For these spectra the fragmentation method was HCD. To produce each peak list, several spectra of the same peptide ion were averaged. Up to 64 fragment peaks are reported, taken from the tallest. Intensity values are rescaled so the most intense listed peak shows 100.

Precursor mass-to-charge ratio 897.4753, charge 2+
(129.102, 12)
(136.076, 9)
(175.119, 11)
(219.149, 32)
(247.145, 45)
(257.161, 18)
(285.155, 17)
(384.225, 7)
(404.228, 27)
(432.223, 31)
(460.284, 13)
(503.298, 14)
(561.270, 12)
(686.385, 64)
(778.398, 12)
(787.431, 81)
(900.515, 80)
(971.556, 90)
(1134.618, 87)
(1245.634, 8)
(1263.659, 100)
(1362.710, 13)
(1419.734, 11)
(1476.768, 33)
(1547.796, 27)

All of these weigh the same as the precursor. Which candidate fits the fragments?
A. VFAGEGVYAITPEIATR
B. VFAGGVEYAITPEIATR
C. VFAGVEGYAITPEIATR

Selected: B, VFAGGVEYAITPEIATR.

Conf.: near certain
Assignments:
ion	m/z
Y immonium	136.076
y1	175.119
a2	219.149
b2	247.145
int AGGV	285.155
a5	404.228
b5	432.223
y4	460.284
y6	686.385
y7	787.431
y8	900.515
y9	971.556
y10	1134.618
y11-H2O	1245.634
y11	1263.659
y12	1362.710
y13	1419.734
y14	1476.768
y15	1547.796